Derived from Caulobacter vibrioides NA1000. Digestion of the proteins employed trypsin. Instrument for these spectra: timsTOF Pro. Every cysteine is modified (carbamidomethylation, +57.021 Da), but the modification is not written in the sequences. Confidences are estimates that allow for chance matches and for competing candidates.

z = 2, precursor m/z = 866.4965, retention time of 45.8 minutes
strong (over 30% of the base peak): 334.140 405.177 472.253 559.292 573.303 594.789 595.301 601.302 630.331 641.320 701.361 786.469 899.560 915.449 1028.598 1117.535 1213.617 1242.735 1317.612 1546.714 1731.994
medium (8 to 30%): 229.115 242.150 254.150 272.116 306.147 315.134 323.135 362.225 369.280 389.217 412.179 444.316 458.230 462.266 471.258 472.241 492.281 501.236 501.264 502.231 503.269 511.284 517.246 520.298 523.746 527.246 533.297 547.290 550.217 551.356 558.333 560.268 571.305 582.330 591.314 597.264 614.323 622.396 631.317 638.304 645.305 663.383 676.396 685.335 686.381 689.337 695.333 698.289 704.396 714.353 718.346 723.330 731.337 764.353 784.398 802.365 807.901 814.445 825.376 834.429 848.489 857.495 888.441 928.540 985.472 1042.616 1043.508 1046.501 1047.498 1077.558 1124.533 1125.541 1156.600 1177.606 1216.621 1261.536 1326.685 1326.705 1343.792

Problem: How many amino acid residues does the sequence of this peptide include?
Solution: The peptide has 17 residues.

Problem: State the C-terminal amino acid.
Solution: It is lysine (K).

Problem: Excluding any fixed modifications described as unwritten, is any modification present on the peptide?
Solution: The answer is no.

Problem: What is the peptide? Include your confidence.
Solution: {"ALGFTTLEIGDAVALLK": "very strong, 99%"}

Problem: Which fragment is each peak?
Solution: 242.150 -> b3, 306.147 -> internal GFT, 389.217 -> b4, 444.316 -> y4, 472.253 -> b5-H2O, 573.303 -> b6-H2O, 591.314 -> b6, 663.383 -> y13-H2O++, 686.381 -> b7-H2O, 704.396 -> b7, 786.469 -> y8, 857.495 -> prec-H2O++, 899.560 -> y9, 1028.598 -> y10, 1242.735 -> y12, 1343.792 -> y13, 1731.994 -> prec

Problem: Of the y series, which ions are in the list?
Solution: y4, y8, y9, y10, y12 and y13.

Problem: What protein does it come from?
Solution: PaaI-family thioesterase (CCNA_03760, A0A0H3CE86), residues 23 to 39.

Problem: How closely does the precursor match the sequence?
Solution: m/z (calc) = 866.4982; error = -2.0 ppm.

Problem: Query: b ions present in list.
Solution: b3, b4, b6 and b7.